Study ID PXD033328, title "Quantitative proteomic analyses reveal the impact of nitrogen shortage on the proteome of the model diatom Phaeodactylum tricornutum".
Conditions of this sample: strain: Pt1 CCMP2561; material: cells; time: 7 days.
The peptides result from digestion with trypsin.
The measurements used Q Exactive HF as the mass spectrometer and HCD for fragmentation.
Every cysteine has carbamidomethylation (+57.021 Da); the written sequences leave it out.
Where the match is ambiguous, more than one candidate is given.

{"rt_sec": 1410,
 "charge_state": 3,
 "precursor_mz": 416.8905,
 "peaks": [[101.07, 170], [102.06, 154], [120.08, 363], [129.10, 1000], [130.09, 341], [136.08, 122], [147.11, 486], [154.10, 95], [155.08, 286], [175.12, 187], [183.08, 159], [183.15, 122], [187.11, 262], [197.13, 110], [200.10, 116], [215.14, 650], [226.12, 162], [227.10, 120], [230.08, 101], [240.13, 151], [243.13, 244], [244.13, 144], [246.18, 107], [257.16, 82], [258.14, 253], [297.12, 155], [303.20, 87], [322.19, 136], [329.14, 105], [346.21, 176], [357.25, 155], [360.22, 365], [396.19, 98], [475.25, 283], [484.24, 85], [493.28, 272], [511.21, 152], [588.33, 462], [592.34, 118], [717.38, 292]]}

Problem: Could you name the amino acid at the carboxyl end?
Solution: Lysine, symbol K.

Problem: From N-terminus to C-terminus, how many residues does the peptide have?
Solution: Residue count: 11.

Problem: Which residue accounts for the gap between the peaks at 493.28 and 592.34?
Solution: Between the peaks lies a gap of 99.06, matching valine (V), for which the residue mass is 99.07.

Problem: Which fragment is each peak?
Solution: 101.07 [a1], 120.08 [Imm-F], 129.10 [y1-H2O], 130.09 [y1-NH3], 147.11 [y1], 183.08 [b2-NH3], 200.10 [b2], 257.16 [y2-H2O], 258.14 [y2-NH3], 297.12 [b3-H2O], 346.21 [y3], 396.19 [b4-H2O], 493.28 [y4], 511.21 [b5-H2O], 592.34 [y5]

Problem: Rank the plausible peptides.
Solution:
1. QADVDKVFAQK	99%

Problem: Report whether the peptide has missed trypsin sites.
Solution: After K6; 1 in total.

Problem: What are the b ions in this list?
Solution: b2.

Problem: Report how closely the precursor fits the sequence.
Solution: The error is -1.1 ppm, given a calculated m/z of 416.8909.

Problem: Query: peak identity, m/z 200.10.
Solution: m/z 200.10 is labelled b2, which refers to the first 2 residues (QA), charge 1+.